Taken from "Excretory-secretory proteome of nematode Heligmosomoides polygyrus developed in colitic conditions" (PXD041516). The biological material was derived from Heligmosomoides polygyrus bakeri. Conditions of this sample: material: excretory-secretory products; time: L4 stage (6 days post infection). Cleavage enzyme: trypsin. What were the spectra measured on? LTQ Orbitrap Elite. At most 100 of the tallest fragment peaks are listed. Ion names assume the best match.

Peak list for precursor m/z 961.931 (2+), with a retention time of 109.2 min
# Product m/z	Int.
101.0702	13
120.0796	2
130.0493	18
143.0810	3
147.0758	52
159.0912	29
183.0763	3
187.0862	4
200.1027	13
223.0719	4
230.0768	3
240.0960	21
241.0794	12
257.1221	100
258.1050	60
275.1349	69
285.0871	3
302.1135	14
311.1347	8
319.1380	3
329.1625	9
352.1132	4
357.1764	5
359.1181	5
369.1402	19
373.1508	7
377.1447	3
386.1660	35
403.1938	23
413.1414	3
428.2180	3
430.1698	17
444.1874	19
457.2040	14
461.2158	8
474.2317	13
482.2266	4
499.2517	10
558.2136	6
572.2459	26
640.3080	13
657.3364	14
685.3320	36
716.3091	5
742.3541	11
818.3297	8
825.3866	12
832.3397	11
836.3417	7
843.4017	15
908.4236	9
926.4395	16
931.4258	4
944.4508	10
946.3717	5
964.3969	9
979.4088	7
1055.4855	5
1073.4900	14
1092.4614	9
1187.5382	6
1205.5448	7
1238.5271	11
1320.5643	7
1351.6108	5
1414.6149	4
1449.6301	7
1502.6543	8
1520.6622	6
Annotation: 101.0702 = Imm-Q, 120.0796 = Imm-F, 130.0493 = y(1)-NH3, 143.0810 = b(2), 147.0758 = y(1), 159.0912 = Imm-W, 200.1027 = int. AQ, 230.0768 = int. ND, 257.1221 = y(2)-H2O, 258.1050 = y(2)-NH3, 275.1349 = y(2), 302.1135 = int. WD, 329.1625 = b(3), 357.1764 = int. DQL, 359.1181 = int. NDE, 373.1508 = int. AWD, 377.1447 = int. FND, 386.1660 = y(3)-NH3, 403.1938 = y(3), 430.1698 = int. WDQ, 444.1874 = b(4), 457.2040 = y(4)-NH3, 474.2317 = y(4), 572.2459 = b(5), 657.3364 = a(6), 685.3320 = b(6), 742.3541 = b(7), 825.3866 = b(8)-H2O, 832.3397 = y(7), 843.4017 = b(8), 926.4395 = b(9)-H2O, 944.4508 = b(9), 979.4088 = y(8), 1073.4900 = b(10)-H2O, 1187.5382 = b(11)-H2O, 1205.5448 = b(11), 1238.5271 = y(11), 1320.5643 = b(12), 1351.6108 = y(12), 1449.6301 = b(13), 1502.6543 = b(14)-H2O, 1520.6622 = b(14)
Likeliest peptide: AAWDQLGTTFNDEAQQQ, probability 0.99
Modifications: none
Explained intensity: 80%
Cleavages seen: 15 of 16
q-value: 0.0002
Observed mass: 1921.847 Da
Order not shown by the fragments: none